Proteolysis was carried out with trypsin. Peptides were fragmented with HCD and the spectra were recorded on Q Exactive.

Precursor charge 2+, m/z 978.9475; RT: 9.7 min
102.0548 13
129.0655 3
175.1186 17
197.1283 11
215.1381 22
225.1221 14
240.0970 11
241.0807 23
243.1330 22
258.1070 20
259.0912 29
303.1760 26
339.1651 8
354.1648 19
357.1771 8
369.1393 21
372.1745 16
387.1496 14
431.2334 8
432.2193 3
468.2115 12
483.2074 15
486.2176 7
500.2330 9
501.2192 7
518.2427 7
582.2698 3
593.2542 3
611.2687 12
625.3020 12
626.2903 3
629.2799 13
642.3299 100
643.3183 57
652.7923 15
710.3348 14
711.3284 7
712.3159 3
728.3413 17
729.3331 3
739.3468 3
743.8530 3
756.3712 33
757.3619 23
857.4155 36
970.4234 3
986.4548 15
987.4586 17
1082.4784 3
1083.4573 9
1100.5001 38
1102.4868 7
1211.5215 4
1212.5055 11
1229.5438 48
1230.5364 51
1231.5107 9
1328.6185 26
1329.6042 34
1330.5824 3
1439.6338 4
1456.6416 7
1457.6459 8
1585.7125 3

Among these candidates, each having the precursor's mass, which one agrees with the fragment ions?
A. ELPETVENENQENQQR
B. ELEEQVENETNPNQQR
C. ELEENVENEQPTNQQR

(B)
Matched b and y ions: 4 for A, 16 for B and 7 for C.

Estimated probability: 99%
Fragment ions: 102.0548 a1, 175.1186 y1, 215.1381 a2, 225.1221 b2-H2O, 240.0970 internal-EQ-H2O, 241.0807 internal-EE-H2O, 243.1330 b2, 258.1070 internal-EQ, 259.0912 internal-EE, 303.1760 y2, 339.1651 internal-EQV-H2O, 354.1648 b3-H2O, 357.1771 internal-EQV, 369.1393 internal-EEQ-H2O, 372.1745 b3, 387.1496 internal-EEQ, 431.2334 y3, 483.2074 b4-H2O, 486.2176 internal-EEQV, 500.2330 internal-LEEQ, 501.2192 b4, 611.2687 b5-H2O, 625.3020 y5-NH3, 629.2799 b5, 642.3299 y5, 710.3348 b6-H2O, 728.3413 b6, 739.3468 y6-NH3, 756.3712 y6, 857.4155 y7, 970.4234 precursor-NH3++, 986.4548 y8, 987.4586 y8 isotope, 1100.5001 y9, 1211.5215 y10-H2O, 1212.5055 y10-NH3, 1229.5438 y10, 1230.5364 y10 isotope, 1328.6185 y11, 1439.6338 y12-NH3, 1585.7125 y13